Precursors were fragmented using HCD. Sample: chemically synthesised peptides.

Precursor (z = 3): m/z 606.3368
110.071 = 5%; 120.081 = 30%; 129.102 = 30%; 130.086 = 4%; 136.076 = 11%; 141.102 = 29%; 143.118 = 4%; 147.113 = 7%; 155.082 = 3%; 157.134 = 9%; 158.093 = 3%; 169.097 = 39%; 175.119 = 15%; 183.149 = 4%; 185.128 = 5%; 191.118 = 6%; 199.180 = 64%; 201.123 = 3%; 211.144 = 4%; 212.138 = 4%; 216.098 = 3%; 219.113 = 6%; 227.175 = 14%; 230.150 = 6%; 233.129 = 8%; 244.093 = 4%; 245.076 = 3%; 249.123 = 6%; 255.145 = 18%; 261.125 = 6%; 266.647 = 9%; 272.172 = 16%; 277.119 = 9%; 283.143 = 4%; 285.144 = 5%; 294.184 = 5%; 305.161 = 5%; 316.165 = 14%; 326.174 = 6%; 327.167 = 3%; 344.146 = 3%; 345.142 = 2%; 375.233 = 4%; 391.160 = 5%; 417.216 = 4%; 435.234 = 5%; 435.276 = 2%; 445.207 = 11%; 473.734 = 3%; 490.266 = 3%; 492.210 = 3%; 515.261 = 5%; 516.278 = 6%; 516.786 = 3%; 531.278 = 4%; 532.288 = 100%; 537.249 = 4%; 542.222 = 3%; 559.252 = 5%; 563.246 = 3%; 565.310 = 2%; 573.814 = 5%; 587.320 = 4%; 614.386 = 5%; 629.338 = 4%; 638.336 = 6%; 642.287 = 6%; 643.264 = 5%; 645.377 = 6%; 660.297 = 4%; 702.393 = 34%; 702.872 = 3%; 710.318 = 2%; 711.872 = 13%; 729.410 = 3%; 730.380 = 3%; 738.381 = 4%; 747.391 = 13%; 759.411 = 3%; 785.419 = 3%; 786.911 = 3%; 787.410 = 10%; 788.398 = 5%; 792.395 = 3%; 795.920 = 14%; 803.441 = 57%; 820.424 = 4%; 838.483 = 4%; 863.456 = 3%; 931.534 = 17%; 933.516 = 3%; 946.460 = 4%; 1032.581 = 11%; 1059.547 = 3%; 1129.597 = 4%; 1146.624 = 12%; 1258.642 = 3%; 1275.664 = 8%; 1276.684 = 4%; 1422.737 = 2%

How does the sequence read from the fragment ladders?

The precursor, m/z 606.3368 with charge state 3+, has neutral mass 1815.989 Da.

y ions in order from the C-terminus, measured from water plus a proton (19.018):
y1 175.119: +156.101 = R
y2 272.172: +97.053 = P
y3 435.234: +163.062 = Y
y4 532.288: +97.054 = P
y5 645.377: +113.089 = L/I
y6 702.393: +57.016 = G
y7 803.441: +101.048 = T
y8 931.534: +128.093 = K
y9 1032.581: +101.047 = T
y10 1146.624: +114.043 = N
y11 1275.664: +129.040 = E
y12 1422.737: +147.073 = F
Beyond the last y ion, up to the whole peptide (MH+): 394.26 = a gap (residues unknown)

Series: b; read from: N-terminus; start: a proton (1.007):
b2 227.175: +226.168 = tentatively L/I + L/I
b(n) 785.419: +558.244 = a gap (residues unknown)

The complement of y 1422.737 lies 168.09 from b 227.175: tentatively A + P, order unknown

Sequence with mass gaps: {226.168}{168.09}FENTKTGLPYPR. Mass does not tell L from I, so L stands for either.

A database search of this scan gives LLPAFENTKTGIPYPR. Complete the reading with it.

226.168: LL, 226.168 by calculation
168.09: PA, 168.090 by calculation
Whole peptide: calculated 1815.988 Da, measured 1815.989.

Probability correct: 0.99
Fragment assignments:
mz,ion
120.081,F immonium
136.076,Y immonium
141.102,int(PA-CO)
158.093,y1-NH3
169.097,int(PA)
175.119,y1
183.149,int(LP-CO)
191.118,int(AF-CO)
199.180,a2
211.144,int(LP)
212.138,int(TK-H2O)
216.098,int(NT)
219.113,int(AF)
227.175,b2
230.150,int(TK)
233.129,int(PY-CO)
244.093,int(EN)
249.123,int(FE-CO)
255.145,y2-NH3
261.125,int(PY)
266.647,y4^2+
272.172,y2
277.119,int(FE)
316.165,int(PAF)
345.142,int(ENT)
391.160,int(FEN)
435.234,y3
445.207,int(PAFE)
492.210,int(FENT)
515.261,y4-NH3
532.288,y4
559.252,int(PAFEN)
573.814,y10^2+
629.338,y11-H2O^2+
638.336,y11^2+
645.377,y5
660.297,int(PAFENT)
702.393,y6
702.872,y12-H2O^2+
711.872,y12^2+
738.381,y13-H2O^2+
747.391,y13^2+
785.419,b7
786.911,y14-H2O^2+
787.410,y14-NH3^2+
795.920,y14^2+
803.441,y7
931.534,y8
1032.581,y9
1129.597,y10-NH3
1146.624,y10
1258.642,y11-NH3
1275.664,y11
1422.737,y12